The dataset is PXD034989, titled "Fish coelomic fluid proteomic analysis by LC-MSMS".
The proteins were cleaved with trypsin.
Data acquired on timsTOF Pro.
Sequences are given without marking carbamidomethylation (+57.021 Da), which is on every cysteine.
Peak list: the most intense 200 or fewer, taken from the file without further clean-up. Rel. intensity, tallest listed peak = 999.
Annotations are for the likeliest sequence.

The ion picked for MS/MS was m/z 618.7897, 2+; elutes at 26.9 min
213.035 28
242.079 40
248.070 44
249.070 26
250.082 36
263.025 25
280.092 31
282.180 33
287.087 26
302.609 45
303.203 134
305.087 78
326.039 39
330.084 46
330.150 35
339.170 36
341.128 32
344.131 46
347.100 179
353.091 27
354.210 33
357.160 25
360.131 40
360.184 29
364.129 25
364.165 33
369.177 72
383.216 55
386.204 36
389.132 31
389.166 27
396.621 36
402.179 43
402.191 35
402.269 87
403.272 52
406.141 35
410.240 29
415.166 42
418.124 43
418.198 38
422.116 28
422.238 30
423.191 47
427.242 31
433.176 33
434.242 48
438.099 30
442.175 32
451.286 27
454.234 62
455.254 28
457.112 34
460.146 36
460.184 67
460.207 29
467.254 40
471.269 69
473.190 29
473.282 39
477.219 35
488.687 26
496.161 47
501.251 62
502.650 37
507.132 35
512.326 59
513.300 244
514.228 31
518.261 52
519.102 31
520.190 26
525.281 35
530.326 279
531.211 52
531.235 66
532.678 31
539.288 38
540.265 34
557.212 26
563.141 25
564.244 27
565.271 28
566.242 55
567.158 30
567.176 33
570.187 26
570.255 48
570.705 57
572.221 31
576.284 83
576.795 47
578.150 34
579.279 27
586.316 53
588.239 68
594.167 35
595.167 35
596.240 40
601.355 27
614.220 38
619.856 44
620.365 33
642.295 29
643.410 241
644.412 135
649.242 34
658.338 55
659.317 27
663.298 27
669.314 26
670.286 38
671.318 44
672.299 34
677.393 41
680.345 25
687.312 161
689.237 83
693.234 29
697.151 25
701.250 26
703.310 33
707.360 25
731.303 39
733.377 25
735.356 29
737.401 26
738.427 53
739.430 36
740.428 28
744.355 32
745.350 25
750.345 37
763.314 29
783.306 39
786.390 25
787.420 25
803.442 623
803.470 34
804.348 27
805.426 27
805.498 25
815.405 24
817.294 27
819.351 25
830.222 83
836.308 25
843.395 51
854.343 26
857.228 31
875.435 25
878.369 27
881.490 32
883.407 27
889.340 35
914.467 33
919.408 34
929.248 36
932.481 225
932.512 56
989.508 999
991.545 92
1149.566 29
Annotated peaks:
ion	m/z
b2	248.070
y3	303.203
b3	305.087
CGE internal	347.100
CIQ internal	402.179
y4	402.269
GECI internal	460.184
CGEC internal	507.132
y5-NH3	513.300
y5	530.326
b5	594.167
y6	643.410
y6 iso1	644.412
b6-H2O	689.237
y7	803.442
b7-H2O	817.294
y8-H2O	914.467
y8	932.481
y9	989.508
Ranking:
- SCGECIQVGVK (prob. 99%)
Mods: only the fixed ones | Elemental formula: C49H85N15O18S2 | Theoretical neutral mass: 1235.5638 Da | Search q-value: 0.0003 | Neutral mass: 1235.565 Da | Order taken from the database: S1-C2, G9-K11